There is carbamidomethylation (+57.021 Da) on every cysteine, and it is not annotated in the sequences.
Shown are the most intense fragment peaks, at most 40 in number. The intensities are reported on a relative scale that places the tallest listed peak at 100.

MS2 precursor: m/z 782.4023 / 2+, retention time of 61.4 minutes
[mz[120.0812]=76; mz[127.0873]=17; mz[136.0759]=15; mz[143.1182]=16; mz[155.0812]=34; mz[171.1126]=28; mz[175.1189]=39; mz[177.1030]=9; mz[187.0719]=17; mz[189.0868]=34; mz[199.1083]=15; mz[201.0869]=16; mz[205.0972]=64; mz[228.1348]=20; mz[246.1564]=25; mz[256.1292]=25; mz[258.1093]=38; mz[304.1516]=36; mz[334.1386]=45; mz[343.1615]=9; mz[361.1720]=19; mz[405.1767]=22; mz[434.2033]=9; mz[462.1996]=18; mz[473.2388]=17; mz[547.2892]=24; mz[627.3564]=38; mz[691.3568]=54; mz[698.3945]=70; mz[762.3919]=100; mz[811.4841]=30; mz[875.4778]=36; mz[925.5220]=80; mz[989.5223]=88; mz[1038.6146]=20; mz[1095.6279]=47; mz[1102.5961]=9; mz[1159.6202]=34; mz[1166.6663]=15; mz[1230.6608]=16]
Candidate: FGEAGINIAGM[Oxidation]QIAR, near certain
Modifications: oxidation on M11
Molecular formula: C67H110N20O21S
Theoretical neutral mass: 1562.7875 Da
Precursor mass error: +1.6 ppm
Intensity explained: 80%
Bonds covered: 10 of 14
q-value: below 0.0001
Observed mass: 1562.790 Da
Residues whose order the peaks leave open: F1-G2, G10-I13
Ion assignments: 175.1189 is y1; 246.1564 is y2; 691.3568 is y6; 762.3919 is y7; 875.4778 is y8; 989.5223 is y9; 1102.5961 is y10; 1159.6202 is y11; 1230.6608 is y12; 205.0972 is b2; 334.1386 is b3; 405.1767 is b4; 462.1996 is b5; 627.3564 is y6-CH4SO; 698.3945 is y7-CH4SO; 811.4841 is y8-CH4SO; 925.5220 is y9-CH4SO; 1095.6279 is y11-CH4SO; 1166.6663 is y12-CH4SO; 177.1030 is a2; 434.2033 is a5; 143.1182 is int. GI-CO; 171.1126 is int. GI; 187.0719 is int. GE; 201.0869 is int. EA; 228.1348 is int. IN; 258.1093 is int. GEA; 120.0812 is immonium F

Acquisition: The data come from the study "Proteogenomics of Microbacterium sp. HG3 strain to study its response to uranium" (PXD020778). The sample was prepared from Microbacterium sp. Recorded for this sample: strain: HG3. Cleavage enzyme: trypsin. Mass spectrometer: Q Exactive HF.